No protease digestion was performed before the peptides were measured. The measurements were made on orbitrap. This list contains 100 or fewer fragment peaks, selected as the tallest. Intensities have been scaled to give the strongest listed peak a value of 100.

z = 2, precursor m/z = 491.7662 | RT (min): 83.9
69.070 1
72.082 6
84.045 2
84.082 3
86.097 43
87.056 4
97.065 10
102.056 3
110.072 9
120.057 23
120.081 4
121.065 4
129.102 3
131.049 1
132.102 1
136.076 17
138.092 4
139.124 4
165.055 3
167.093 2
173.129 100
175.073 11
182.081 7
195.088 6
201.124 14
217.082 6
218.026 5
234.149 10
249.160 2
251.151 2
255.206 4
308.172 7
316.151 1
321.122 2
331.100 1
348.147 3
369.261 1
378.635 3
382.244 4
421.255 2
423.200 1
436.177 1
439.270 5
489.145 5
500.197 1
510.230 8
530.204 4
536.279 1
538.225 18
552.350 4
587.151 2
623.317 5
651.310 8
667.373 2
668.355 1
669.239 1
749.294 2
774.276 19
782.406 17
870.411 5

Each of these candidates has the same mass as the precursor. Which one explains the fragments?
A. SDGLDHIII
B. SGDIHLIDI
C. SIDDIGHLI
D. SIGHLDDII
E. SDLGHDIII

C, which is SIDDIGHLI.

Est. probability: 0.99
Explained peaks:
86.097 immonium L/I
110.072 immonium H
132.102 y1
167.093 GH-CO internal
173.129 a2
195.088 GH internal
201.124 b2
251.151 HL internal
308.172 IGH internal
316.151 b3
382.244 y3
421.255 y4-H2O
423.200 DIGH internal
439.270 y4
552.350 y5
667.373 y6
782.406 y7